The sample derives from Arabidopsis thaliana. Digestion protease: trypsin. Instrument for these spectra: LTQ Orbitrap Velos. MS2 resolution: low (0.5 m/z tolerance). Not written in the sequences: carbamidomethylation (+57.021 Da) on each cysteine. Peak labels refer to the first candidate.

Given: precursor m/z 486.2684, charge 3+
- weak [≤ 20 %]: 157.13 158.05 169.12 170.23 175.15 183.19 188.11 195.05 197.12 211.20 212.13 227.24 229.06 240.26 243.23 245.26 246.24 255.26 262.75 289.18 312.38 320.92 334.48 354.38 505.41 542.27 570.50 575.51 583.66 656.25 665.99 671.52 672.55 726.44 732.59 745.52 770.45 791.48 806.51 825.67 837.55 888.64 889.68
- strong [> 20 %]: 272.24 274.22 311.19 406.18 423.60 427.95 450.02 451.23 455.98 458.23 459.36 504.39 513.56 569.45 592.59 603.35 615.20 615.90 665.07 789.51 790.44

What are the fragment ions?
175.15 (y1 +R) | 274.22 (y2 +V) | 504.39 (y4 +TE) | 603.35 (y5 +V) | 732.59 (y6 +E) | 789.51 (y7 +G) | 888.64 (y8 +V) | 513.56 (y9++ +H) | 542.27 (y10++ +G) | 615.20 (y11++ +F) | 665.07 (y12++ +V) | 569.45 (b5) | 427.95 (b8++ +VGE) | 592.59 (b11++ +VTE) | 157.13 (y1-H2O) | 211.20 (b2-NH3) | 354.38 (b7-H2O++) | 505.41 (y4 iso1) | 570.50 (b5 iso1) | 790.44 (y7 iso1) | 889.68 (y8 iso1)

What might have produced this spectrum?
KVFGHVGEVTEVR
Certainty: 99%

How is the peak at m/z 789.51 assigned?
At m/z 789.51 the ion is y7, which denotes the last 7 residues (GEVTEVR), charge 1+.

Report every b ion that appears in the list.
b5, b8 and b11.

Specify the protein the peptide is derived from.
At2g44720/F16B22.21 (At2g44710, Q8RWQ1), residues 232 to 244; number of other genes with the same peptide: 4.

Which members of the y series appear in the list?
y1, y2, y4, y5, y6, y7, y8, y9, y10, y11 and y12.